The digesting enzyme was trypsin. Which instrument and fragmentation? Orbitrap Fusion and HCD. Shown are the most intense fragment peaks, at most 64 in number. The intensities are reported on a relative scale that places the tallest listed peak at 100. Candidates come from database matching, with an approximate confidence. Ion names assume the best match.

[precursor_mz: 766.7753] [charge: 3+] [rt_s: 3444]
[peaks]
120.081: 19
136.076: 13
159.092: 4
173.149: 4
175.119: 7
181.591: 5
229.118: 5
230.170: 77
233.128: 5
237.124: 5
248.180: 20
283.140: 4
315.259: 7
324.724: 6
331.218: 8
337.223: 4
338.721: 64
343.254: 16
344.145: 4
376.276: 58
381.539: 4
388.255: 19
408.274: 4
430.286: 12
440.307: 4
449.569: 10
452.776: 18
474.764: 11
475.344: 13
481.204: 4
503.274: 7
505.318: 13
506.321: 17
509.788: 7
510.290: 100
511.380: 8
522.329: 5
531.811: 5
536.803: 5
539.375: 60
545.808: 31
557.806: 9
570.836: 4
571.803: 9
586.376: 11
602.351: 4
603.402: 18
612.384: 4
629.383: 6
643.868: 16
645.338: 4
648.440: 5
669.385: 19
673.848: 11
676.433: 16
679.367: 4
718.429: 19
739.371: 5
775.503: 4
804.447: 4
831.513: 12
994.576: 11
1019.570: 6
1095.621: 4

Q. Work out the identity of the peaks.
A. 376.276 = y1, 475.344 = y2, 603.402 = y3, 718.429 = y4, 831.513 = y5, 994.576 = y6, 1095.621 = y7, 343.254 = b1, 440.307 = b2, 539.375 = b3, 676.433 = b4, 338.721 = b4++, 775.503 = b5, 388.255 = b5++, 452.776 = b6++, 1019.570 = b7, 510.290 = b7++, 545.808 = b8++, 602.351 = b9++, 586.376 = y3-NH3, 536.803 = b8-H2O++, 643.868 = b10-H2O++, 315.259 = a1, 511.380 = a3, 648.440 = a4, 229.118 = int VE, 344.145 = int VED, 481.204 = int HVED, 136.076 = immonium Y, 230.170 = cleaved tag

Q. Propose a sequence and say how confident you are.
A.
* [TMT6plex]-LPVHVEDALTYLDQVK[TMT6plex] [99%]

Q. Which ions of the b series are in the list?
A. b1, b2, b3, b4, b5, b6, b7, b8 and b9.